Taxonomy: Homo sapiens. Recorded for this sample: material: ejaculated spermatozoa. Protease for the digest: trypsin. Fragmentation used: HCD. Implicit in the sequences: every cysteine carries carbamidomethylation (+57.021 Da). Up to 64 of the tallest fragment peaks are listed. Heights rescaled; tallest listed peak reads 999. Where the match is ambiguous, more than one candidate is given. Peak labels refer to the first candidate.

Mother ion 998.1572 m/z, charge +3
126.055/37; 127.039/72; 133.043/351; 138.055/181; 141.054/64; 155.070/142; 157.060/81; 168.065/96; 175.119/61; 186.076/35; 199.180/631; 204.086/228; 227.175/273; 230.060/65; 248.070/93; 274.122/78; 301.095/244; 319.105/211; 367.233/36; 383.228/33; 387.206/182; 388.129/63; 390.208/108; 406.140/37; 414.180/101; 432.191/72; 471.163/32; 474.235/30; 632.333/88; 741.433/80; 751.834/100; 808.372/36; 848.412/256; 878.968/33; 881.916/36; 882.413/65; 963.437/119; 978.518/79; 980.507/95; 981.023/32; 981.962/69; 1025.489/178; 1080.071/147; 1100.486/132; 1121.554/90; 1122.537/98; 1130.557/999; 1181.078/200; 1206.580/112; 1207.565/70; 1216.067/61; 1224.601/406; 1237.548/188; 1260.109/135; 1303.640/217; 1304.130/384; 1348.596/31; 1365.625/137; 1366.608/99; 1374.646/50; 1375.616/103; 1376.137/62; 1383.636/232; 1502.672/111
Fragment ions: 1130.557 [y19^2], 199.180 [a2], 1224.601 [y21^2], 1304.130 [y23^2 isotope], 133.043 [Imm-C(cam)], 227.175 [b2], 848.412 [y7], 301.095 [internal CSA-H2O], 1383.636 [y24^2], 1303.640 [y23^2], 319.105 [internal CSA], 1181.078 [b21^2], 1237.548 [y10], 387.206 [b3], 1025.489 [y17^2], 1365.625 [y11], 1260.109 [y22^2], 1100.486 [y9], 963.437 [y8], 1502.672 [y12], 390.208 [y3], 751.834 [y12^2], 248.070 [internal CS], 1121.554 [y19-H2O^2], 632.333 [y5], 274.122 [internal IC], 432.191 [internal ICSA], 981.962 [y16^2], 230.060 [internal CS-H2O], 882.413 [y14^2 isotope], 1216.067 [y21-NH3^2], 175.119 [y1], 1374.646 [y24-H2O^2], 406.140 [internal CSAS], 881.916 [y14^2], 808.372 [y13^2], 1348.596 [y11-NH3], 474.235 [b4]
Candidate: IICSASTPISSLFLHQHHDSELEQSR
Confidence: very high, 99%
Not ruled out: none
Modified residues: only the fixed ones; Chemical formula: C128H202N38O43S; Theoretical neutral mass: 2991.4509 Da; Precursor mass error: -0.4 ppm; Organism: Homo sapiens